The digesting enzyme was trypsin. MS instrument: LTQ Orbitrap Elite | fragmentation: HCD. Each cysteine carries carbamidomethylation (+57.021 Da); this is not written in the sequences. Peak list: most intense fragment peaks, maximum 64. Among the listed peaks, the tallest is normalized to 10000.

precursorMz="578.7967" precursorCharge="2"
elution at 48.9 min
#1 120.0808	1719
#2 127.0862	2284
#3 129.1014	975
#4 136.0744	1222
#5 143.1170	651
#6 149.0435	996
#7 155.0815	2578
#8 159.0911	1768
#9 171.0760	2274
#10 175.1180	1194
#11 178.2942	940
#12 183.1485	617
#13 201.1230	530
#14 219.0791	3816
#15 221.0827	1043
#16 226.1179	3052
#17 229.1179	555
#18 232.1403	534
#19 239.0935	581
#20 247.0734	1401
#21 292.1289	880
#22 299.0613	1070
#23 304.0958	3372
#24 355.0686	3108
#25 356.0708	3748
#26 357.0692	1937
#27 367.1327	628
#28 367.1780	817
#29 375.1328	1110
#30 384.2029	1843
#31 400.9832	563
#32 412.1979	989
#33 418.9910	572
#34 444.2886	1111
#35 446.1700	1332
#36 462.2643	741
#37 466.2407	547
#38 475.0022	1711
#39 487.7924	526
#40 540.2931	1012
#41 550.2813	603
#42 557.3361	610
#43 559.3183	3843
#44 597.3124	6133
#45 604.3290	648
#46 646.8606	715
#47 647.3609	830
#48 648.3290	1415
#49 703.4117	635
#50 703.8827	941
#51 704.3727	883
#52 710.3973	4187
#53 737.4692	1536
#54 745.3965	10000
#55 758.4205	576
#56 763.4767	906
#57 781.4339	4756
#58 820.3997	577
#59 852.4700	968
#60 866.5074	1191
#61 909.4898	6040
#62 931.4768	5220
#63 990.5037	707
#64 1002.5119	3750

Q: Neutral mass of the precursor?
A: 1155.579 Da, i.e. (m/z − 1.00728) × 2.

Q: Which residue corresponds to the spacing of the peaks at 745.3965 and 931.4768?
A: The separation is 186.0803, consistent with tryptophan (W) at residue mass 186.0793.

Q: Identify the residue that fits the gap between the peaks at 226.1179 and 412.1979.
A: gap=186.0800; residue=tryptophan (W); residue mass=186.0793

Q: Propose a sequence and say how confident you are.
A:
- GPAWWDVIGR [firm]

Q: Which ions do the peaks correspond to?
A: 745.40 y(6) | 931.48 y(7) | 559.32 y(5) | 1002.51 y(8) | 226.12 b(3) | 155.08 b(2) | 127.09 a(2) | 384.20 a(4) | 159.09 immonium W | 175.12 y(1) | 444.29 y(4) | 412.20 b(4) | 550.28 y(9)^2 | 466.24 y(7)^2 | 232.14 y(2)

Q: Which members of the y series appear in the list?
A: y1, y2, y4, y5, y6, y7, y8 and y9.

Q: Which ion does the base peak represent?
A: You are looking at y(6) at m/z 745.3965, which corresponds to the last 6 residues (WDVIGR), charge 1+.

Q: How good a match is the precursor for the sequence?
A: Theory gives m/z 578.7985; the error is then -3.2 ppm.

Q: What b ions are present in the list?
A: b2, b3 and b4.